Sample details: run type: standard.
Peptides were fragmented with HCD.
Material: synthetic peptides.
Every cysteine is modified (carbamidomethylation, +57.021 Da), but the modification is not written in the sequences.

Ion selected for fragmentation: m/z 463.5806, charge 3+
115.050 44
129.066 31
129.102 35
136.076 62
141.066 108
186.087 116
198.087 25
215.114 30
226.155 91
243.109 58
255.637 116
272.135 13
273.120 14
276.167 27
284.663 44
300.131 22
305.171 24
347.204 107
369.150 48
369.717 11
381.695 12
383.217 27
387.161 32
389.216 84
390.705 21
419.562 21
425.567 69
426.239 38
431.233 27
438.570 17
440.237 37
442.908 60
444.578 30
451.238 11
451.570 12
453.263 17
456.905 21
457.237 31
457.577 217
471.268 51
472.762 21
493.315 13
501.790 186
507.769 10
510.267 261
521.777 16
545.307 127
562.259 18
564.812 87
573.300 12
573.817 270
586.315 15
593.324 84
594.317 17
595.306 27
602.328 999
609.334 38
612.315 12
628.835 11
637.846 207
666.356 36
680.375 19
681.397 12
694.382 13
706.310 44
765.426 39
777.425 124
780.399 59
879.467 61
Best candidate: GGAGGSPKPAVYATR (confident)
Modifications: none; Formula: C60H97N19O19; Monoisotopic mass: 1387.7208 Da; Precursor mass error: -0.6 ppm; Share of listed intensity explained: 83%; Backbone bonds with an ion: 13 of 14; Observed mass: 1387.720 Da
Peaks accounted for: 115.050 is b2 | 129.066 is GA internal | 136.076 is immonium Y | 186.087 is b3 | 215.114 is a4 | 226.155 is PK internal | 243.109 is b4 | 255.637 is y4++ | 272.135 is a5 | 273.120 is AGGS internal | 276.167 is y2 | 300.131 is b5 | 305.171 is y5++ | 347.204 is y3 | 369.150 is b6-H2O | 381.695 is b10-H2O++ | 387.161 is b6 | 389.216 is y7++ | 390.705 is b10++ | 425.567 is y13+++ | 431.233 is b11-H2O++ | 440.237 is b11++ | 453.263 is y8++ | 457.577 is p-H2O+++ | 493.315 is PKPAV internal | 501.790 is y9++ | 510.267 is y4 | 545.307 is y10++ | 564.812 is y11-H2O++ | 573.817 is y11++ | 593.324 is y12-H2O++ | 602.328 is y12++ | 609.334 is y5 | 612.315 is b8 | 628.835 is y13-H2O++ | 637.846 is y13++ | 666.356 is y14++ | 680.375 is y6 | 777.425 is y7 | 780.399 is b10 | 879.467 is b11